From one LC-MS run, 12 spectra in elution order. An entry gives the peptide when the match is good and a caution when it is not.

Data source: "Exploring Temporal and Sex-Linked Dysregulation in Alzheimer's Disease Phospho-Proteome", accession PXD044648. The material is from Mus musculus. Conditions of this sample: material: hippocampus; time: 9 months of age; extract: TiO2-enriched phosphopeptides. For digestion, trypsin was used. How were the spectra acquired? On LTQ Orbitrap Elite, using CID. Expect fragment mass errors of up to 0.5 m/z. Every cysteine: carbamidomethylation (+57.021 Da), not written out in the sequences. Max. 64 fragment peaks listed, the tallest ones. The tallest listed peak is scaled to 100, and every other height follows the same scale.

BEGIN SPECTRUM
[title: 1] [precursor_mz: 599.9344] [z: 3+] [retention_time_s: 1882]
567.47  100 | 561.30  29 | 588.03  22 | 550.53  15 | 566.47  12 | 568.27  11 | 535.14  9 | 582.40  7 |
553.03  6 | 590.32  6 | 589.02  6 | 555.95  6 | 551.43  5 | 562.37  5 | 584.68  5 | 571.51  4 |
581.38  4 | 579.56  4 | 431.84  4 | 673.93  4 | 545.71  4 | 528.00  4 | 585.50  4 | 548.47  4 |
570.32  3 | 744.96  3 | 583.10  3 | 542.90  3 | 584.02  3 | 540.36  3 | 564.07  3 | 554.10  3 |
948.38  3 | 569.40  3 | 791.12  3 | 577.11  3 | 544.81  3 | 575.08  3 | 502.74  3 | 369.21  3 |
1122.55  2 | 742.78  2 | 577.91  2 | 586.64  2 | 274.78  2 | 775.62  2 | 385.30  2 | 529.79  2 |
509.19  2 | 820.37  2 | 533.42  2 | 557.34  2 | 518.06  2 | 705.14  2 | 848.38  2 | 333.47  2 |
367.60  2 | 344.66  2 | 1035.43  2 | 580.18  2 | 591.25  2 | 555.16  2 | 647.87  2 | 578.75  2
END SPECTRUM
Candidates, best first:
  GRAS(ph)SHSSQSQGGGSVTK: 60%
  GRASS(ph)HSSQSQGGGSVTK: 20%
Too few site-determining ions to place the modification firmly.
Observed mass: 1796.781 Da
Peak annotations (top candidate):
533.42,b10^2+
567.47,precursor-98^3+
820.37,y9
948.38,y10
1035.43,y11
1122.55,y12

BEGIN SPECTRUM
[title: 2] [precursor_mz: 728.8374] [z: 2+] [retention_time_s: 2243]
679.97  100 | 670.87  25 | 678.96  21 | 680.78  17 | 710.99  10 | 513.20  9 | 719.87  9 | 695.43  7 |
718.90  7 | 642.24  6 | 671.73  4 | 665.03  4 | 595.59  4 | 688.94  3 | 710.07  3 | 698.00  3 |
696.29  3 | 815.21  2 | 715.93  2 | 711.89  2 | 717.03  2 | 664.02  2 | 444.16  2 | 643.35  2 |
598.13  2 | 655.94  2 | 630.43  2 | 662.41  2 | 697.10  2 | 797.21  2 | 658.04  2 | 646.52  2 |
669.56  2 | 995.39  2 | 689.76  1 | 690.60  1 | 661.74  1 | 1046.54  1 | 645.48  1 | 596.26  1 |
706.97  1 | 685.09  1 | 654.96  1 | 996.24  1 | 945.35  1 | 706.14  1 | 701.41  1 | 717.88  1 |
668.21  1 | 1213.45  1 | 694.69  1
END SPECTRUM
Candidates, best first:
  RSS(ph)TSSEPTPTVK: 50%
  RS(ph)STSSEPTPTVK: 25%
  RSSTSS(ph)EPTPTVK: 10%
  RSST(ph)SSEPTPTVK: 5%
Too few site-determining ions to place the modification firmly.
Source protein: Cytospin-A (Specc1l, Q2KN98); Location: 831-843; Species: Mus musculus; Observed mass: 1455.660 Da
Peak annotations (top candidate):
642.24,y6
643.35,y6 isotope
679.97,precursor-98^2+
719.87,precursor-18^2+
815.21,b7

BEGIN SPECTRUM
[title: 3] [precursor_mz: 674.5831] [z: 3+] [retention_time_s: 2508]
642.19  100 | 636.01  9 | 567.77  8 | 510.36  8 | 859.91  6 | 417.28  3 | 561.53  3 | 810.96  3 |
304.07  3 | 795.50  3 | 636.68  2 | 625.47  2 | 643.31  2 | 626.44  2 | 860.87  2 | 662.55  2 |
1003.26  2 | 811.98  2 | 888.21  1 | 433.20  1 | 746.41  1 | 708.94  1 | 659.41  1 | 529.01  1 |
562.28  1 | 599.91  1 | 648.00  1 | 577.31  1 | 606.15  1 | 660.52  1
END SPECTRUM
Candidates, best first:
  (pyro)-QLDHES(ph)DDADREDEER: 90%
Calculated monoisotopic mass: 2020.7284 Da; Precursor mass error: -0.4 ppm; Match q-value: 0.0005; Source protein: DmX-like protein 2 (Dmxl2, Q8BPN8); Location: 418-433; Species: Mus musculus; Observed mass: 2020.727 Da; Order taken from the database: Q1-D3, H4-S6, A9-D13, E15-R16
Peak annotations:
304.07,y2
510.36,y8^2+
561.53,y13^3+
567.77,y9^2+
625.47,y10^2+
642.19,precursor-98^3+
795.50,b13^2+
810.96,b14-98^2+
859.91,b14^2+
1003.26,b8

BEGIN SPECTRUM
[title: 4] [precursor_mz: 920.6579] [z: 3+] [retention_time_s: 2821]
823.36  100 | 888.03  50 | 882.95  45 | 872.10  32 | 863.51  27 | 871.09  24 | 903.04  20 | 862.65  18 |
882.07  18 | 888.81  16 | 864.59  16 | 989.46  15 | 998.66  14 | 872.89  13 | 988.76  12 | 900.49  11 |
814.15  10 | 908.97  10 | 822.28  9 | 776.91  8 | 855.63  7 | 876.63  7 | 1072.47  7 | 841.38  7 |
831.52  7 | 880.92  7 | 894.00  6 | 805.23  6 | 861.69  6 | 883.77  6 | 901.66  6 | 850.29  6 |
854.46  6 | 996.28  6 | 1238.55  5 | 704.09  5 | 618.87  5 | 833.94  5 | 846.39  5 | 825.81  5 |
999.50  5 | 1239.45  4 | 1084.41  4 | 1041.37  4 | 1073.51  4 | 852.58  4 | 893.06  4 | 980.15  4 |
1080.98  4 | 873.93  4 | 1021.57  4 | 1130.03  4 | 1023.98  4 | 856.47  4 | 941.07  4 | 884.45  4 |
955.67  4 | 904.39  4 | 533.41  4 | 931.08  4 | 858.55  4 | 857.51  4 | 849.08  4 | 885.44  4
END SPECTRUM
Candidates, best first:
  GLNGCDS(ph)PDPDADDSVGHS(ph)PESEDK: 65%
  GLNGCDS(ph)PDPDADDS(ph)VGHSPESEDK: 15%
  GLNGCDS(ph)PDPDADDSVGHSPES(ph)EDK: 10%
Too few site-determining ions to place the modification firmly.
Source protein: Myocyte-specific enhancer factor 2C (Mef2c, Q8CFN5); Location: 92-116; Species: Mus musculus; Observed mass: 2758.952 Da
Peak annotations (top candidate):
776.91,y14^2+
871.09,y7
882.95,y16^2+
888.03,precursor-98^3+
988.76,y18^2+
996.28,b9
1072.47,y19^2+
1080.98,y20-98^2+
1130.03,y20^2+
1238.55,y22^2+

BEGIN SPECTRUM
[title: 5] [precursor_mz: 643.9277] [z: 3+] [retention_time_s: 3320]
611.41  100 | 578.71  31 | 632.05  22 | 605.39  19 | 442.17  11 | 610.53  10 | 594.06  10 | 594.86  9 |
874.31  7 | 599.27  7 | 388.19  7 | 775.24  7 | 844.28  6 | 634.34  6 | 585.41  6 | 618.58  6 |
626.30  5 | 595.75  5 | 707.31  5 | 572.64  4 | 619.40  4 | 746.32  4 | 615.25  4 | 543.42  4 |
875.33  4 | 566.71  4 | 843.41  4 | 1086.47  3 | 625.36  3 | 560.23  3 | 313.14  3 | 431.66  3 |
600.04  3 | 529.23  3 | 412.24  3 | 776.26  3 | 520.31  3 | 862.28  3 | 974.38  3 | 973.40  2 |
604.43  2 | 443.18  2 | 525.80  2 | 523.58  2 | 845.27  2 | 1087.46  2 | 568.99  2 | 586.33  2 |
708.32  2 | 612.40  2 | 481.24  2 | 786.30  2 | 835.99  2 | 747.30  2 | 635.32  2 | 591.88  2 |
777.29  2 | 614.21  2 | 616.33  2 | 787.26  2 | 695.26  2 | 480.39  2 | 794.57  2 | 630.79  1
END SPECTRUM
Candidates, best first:
  LDHALS(ph)S(ph)PSSPCEEIK: 85%
  LDHALSS(ph)PS(ph)SPCEEIK: 5%
Too few site-determining ions to place the modification firmly.
Calculated monoisotopic mass: 1928.7628 Da; Precursor mass error: -0.8 ppm; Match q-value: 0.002; Source protein: Phytanoyl-CoA hydroxylase-interacting protein-like (Phyhipl, Q8BGT8); Location: 6-21; Species: Mus musculus; Observed mass: 1928.761 Da; Order taken from the database: L1-S9, P11-K16
Peak annotations (top candidate):
442.17,b8-98^2+
529.23,b10-98^2+
578.71,b10^2+
611.41,precursor-98^3+
775.24,y6
776.26,y6 isotope
786.30,b7-98
843.41,b15-98^2+
862.28,y7

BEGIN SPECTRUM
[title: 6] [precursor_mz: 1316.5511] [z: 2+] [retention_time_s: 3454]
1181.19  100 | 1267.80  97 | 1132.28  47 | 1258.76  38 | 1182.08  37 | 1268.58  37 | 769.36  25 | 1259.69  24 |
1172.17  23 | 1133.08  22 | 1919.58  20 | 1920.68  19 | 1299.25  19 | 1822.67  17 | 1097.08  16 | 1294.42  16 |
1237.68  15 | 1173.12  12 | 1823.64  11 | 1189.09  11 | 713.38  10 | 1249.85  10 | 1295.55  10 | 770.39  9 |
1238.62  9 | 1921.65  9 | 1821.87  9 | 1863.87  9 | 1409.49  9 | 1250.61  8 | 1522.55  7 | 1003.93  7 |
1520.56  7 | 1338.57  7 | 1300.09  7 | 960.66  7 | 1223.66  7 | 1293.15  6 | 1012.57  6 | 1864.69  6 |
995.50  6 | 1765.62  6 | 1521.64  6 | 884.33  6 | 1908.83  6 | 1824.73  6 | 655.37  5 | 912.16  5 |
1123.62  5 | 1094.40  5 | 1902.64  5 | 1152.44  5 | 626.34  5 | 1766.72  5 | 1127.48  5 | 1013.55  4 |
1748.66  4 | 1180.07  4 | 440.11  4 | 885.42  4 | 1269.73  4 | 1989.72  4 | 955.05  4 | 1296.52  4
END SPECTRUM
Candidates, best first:
  SALPAADSPGNLEDS(ph)DQDGGPENPAK: 99%
Calculated monoisotopic mass: 2631.0974 Da; Precursor mass error: -3.7 ppm; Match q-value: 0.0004; Source protein: Paraneoplastic antigen-like protein 8A (Pnma8a, Q80VM8); Location: 320-345; Species: Mus musculus; Observed mass: 2631.088 Da; Order taken from the database: S1-A2, P4-A5, A6-D7, G10-L12, D16-Q17, P21-K26
Peak annotations:
440.11,b5
626.34,b7
655.37,y6
713.38,b8
769.36,y8
770.39,y8 isotope
884.33,y9
955.05,y19-98^2+
1003.93,y19^2+
1094.40,b12
1097.08,y21^2+
1127.48,y11
1132.28,y22^2+ or y23-98^2+
1172.17,y23-18^2+
1181.19,y23^2+
1223.66,b13
1237.68,y24^2+
1267.80,precursor-98^2+
1294.42,y12
1295.55,y12 isotope
1338.57,b14
1409.49,y13
1520.56,y14-18
1521.64,y14-18 isotope
1522.55,b16-98
1821.87,y18-98
1822.67,y17
1823.64,y17 isotope
1863.87,b18
1864.69,b18 isotope
1908.83,y19-98
1919.58,y18
1989.72,y19-17

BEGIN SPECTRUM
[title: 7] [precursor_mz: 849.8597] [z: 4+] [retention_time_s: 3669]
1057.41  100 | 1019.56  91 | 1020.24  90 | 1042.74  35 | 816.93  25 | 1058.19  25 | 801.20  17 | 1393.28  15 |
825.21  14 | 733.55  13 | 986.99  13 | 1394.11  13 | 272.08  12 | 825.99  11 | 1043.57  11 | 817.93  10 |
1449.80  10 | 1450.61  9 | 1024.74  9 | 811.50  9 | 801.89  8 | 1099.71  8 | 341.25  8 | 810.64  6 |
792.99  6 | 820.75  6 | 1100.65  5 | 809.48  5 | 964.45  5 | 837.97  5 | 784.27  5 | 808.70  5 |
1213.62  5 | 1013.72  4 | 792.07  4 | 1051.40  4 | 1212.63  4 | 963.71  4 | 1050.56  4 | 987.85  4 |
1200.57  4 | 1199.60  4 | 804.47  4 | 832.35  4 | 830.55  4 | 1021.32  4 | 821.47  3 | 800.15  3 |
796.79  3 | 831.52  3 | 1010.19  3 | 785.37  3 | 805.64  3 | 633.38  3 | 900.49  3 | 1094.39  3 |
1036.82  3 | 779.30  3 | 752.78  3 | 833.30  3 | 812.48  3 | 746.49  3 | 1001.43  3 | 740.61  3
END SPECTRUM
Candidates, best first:
  VQIPVSHPDPEPVSDNEDDSY(ph)DEEVHDPR: 45%
  VQIPVSHPDPEPVSDNEDDS(ph)YDEEVHDPR: 30%
  VQIPVSHPDPEPVS(ph)DNEDDSYDEEVHDPR: 10%
Too few site-determining ions to place the modification firmly.
Source protein: Tight junction protein 1 (Tjp1, P39447); Location: 112-140; Species: Mus musculus; Observed mass: 3395.410 Da
Peak annotations (top candidate):
272.08,y2
341.25,b3
900.49,y14^2+
1001.43,y16^2+
1019.56,y26^3+
1042.74,b27^3+
1057.41,y27^3+
1199.60,b11
1212.63,y20^2+

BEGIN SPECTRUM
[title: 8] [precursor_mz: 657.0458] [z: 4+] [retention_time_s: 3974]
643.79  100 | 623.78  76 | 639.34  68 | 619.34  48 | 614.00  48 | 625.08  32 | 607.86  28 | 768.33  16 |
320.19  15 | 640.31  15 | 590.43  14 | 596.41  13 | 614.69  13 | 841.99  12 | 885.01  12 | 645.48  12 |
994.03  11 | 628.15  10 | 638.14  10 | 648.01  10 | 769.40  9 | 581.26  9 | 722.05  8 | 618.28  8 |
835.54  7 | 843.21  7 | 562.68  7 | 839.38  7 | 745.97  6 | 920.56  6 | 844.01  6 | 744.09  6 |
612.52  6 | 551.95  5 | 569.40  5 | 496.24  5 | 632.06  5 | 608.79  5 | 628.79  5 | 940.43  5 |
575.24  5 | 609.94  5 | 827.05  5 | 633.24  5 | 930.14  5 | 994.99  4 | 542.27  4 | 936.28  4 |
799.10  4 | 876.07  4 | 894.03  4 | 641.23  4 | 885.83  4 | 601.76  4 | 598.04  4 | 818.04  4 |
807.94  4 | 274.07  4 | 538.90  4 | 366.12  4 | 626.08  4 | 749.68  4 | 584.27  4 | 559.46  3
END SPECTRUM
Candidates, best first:
  ETAAAHQASSS(ph)PPIDAATAEPYGFR: 60%
  ETAAAHQAS(ph)SSPPIDAATAEPYGFR: 15%
  ETAAAHQASS(ph)SPPIDAATAEPYGFR: 10%
Too few site-determining ions to place the modification firmly.
Source protein: Microtubule-associated protein 1B (Map1b, P14873); Location: 1805-1829; Species: Mus musculus; Observed mass: 2624.154 Da
Peak annotations (top candidate):
274.07,a3
320.19,y5^2+
542.27,y4
581.26,b6
639.34,y5
640.31,y5 isotope
768.33,y6
769.40,y6 isotope
807.94,b16^2+
839.38,y7
885.01,b18-18^2+
894.03,b18^2+
940.43,y8
994.03,b20^2+

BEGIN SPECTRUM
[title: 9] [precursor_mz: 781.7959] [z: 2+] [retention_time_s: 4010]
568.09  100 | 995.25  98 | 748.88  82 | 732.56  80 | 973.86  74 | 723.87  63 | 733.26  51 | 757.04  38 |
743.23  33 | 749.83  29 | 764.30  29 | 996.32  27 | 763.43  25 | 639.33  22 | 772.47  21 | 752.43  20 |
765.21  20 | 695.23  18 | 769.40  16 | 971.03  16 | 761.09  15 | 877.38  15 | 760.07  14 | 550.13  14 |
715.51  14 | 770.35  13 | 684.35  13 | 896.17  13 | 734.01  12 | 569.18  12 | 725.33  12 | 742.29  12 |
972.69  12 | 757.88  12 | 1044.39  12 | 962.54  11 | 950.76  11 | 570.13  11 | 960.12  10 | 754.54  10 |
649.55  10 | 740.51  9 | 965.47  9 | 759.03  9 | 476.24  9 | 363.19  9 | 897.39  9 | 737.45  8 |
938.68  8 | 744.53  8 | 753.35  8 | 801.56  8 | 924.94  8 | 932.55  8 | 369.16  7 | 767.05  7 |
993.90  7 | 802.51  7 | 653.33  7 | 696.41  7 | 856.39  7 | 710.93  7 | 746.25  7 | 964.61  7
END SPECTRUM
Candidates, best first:
  (ac)-MDETS(ph)PLVS(ph)PER: 70%
  (ac)-MDET(ph)SPLVS(ph)PER: 20%
Too few site-determining ions to place the modification firmly.
Source protein: Phosphatidylinositol 4-kinase type 2-alpha (Pi4k2a, Q2TBE6); Location: 1-12; Species: Mus musculus; Observed mass: 1561.577 Da
Peak annotations (top candidate):
550.13,y4-18
568.09,y4
695.23,y11^2+
732.56,precursor-98^2+
877.38,y7
896.17,b7
995.25,b8
996.32,b8 isotope
1044.39,y8

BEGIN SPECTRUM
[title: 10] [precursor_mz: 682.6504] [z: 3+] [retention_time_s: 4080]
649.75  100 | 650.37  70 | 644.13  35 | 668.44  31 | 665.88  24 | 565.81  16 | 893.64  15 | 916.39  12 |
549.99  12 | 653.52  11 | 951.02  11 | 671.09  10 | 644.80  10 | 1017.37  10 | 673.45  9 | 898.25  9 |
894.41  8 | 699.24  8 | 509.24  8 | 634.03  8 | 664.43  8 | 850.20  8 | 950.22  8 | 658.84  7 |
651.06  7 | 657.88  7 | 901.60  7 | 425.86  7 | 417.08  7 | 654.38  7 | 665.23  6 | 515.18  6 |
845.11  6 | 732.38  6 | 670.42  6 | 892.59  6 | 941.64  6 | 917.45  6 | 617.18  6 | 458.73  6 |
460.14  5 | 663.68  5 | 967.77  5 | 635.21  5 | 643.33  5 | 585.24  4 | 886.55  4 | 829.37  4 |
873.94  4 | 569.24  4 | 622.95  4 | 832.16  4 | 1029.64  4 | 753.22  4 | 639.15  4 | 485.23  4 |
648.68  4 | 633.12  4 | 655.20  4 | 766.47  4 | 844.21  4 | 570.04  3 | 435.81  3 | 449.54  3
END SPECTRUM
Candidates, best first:
  M(ox)ERPSISVIS(ph)PTS(ph)PGALK: 95%
  M(ox)ERPSISVIS(ph)PT(ph)SPGALK: 5%
Too few site-determining ions to place the modification firmly.
Calculated monoisotopic mass: 2044.9306 Da; Precursor mass error: -0.6 ppm; Source protein: Regulating synaptic membrane exocytosis protein 1 (Rims1, Q99NE5); Location: 554-571; Species: Mus musculus; Observed mass: 2044.929 Da; Order taken from the database: M1-S5, I6-V8, S10-P11, T12-S13, P14-A16, L17-K18
Peak annotations (top candidate):
485.23,y5
549.99,b10-98^2+
565.81,y10^2+
617.18,b5
650.37,precursor-98^3+
732.38,b13-98^2+
753.22,y7
893.64,b16^2+
898.25,b8-18
916.39,b8
917.45,b8 isotope
1017.37,y9
1029.64,b9

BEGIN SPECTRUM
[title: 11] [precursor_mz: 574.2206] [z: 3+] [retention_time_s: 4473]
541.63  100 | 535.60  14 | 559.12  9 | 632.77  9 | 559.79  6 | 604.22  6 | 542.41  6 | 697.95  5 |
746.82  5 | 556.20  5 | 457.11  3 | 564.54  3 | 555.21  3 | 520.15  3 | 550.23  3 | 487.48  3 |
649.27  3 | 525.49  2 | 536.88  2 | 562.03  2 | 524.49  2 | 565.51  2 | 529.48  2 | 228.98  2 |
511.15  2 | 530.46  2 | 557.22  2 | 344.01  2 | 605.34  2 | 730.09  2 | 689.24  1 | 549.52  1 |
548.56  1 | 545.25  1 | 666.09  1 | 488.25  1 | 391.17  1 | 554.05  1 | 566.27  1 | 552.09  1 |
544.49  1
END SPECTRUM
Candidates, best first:
  DIDLFGS(ph)DEEEEDK: 99%
Calculated monoisotopic mass: 1719.6400 Da; Precursor mass error: -0.0 ppm; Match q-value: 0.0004; Source protein: Elongation factor 1-delta (Eef1d, P57776); Location: 156-169; Species: Mus musculus; Observed mass: 1719.640 Da; Order taken from the database: D1-I2, D3-L4, G6-E9, E11-K14
Peak annotations:
457.11,b4
520.15,y4
536.88,b9^2+
541.63,precursor-98^3+
550.23,y9-18^2+
559.12,y9^2+
604.22,b5
605.34,b5 isotope
632.77,y10^2+
649.27,y5
697.95,y12-98^2+
746.82,y12^2+

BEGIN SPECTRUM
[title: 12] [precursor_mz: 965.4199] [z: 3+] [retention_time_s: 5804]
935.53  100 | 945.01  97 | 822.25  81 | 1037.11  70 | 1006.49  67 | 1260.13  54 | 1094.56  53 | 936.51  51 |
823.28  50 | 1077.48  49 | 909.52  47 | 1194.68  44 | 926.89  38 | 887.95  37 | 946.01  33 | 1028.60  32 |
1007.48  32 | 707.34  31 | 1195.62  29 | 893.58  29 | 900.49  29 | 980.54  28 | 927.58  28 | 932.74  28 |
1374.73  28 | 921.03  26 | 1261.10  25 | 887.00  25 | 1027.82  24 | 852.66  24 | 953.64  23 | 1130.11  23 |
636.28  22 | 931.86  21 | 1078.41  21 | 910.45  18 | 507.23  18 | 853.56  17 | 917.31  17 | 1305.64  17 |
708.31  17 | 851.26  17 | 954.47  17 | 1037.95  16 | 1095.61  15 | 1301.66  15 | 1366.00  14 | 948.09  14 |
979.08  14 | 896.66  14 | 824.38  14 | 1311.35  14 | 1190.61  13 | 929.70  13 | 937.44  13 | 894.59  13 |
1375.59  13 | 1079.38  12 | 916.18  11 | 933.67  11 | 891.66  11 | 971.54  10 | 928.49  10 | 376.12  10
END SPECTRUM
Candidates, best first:
  SEPSS(ph)PDHGSSAIEQDLAALDAEMTQK: 55%
  SEPS(ph)SPDHGSSAIEQDLAALDAEMTQK: 20%
  S(ph)EPSSPDHGSSAIEQDLAALDAEMTQK: 15%
Too few site-determining ions to place the modification firmly.
Observed mass: 2893.238 Da
Peak annotations (top candidate):
376.12,y3
507.23,y4
636.28,y5
707.34,y6
708.31,y6 isotope
822.25,y7
823.28,y7 isotope
893.58,y25^3+
900.49,b17-18^2+
909.52,b17^2+
917.31,b8
932.74,precursor-98^3+
935.53,y8
936.51,y8 isotope
945.01,b18^2+
971.54,b19-18^2+
980.54,b19^2+ or y19-18^2+
1006.49,y9
1007.48,y9 isotope
1037.11,b20^2+
1077.48,y10
1078.41,y10 isotope
1094.56,b21^2+
1130.11,b22^2+
1190.61,y11
1194.68,b23^2+
1260.13,b24^2+
1301.66,b25-18^2+
1305.64,y12
1374.73,b26^2+